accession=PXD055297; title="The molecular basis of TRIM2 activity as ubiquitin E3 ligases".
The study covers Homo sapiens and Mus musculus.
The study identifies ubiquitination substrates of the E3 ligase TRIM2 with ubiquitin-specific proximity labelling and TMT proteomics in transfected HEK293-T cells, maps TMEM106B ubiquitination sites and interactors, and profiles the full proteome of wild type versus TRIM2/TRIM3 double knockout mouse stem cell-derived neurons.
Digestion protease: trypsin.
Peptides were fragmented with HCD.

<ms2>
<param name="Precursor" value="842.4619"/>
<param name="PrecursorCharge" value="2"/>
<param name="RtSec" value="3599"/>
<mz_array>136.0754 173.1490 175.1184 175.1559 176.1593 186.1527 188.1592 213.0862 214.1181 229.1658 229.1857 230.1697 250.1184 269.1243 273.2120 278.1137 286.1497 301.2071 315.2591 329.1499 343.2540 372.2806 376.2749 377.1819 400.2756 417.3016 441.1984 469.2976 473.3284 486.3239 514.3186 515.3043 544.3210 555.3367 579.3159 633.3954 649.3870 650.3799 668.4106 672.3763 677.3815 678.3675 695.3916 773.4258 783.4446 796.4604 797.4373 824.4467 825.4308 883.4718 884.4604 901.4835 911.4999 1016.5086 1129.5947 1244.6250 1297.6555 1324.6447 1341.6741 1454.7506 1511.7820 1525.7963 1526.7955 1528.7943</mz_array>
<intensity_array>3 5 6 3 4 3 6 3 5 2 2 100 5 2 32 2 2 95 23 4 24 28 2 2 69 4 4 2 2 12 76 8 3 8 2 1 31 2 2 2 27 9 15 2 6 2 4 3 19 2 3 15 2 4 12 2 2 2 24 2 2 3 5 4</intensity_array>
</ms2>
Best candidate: [TMT6plex]-LPDLDQTQGALQR
Match probability: 99%
PTMs: a TMT 6/10/11-plex tag on the N-terminus | Theoretical neutral mass: 1682.9154 Da | Share of listed intensity explained: 32% | Backbone bonds with an ion: 9 of 12 | Protein match: WD repeat-containing protein 74 (Wdr74, Q8VCG3) | Protein positions: 360-372 | Observed mass: 1682.909 Da | Residues the ladder does not order: G9-Q12
Fragment ions: 230.1697 is tag ion, 343.2540 is b1, 1341.6741 is y12, 315.2591 is a1, 901.4835 is y8, 1129.5947 is y10, 555.3367 is b3, 175.1184 is y1, 783.4446 is b5, 1016.5086 is y9, 544.3210 is y5, 884.4604 is y8-NH3, 286.1497 is y2-NH3, 773.4258 is y7, 911.4999 is b6, 1244.6250 is y11, 1324.6447 is y12-NH3, 883.4718 is y8-H2O, 668.4106 is b4, 672.3763 is y6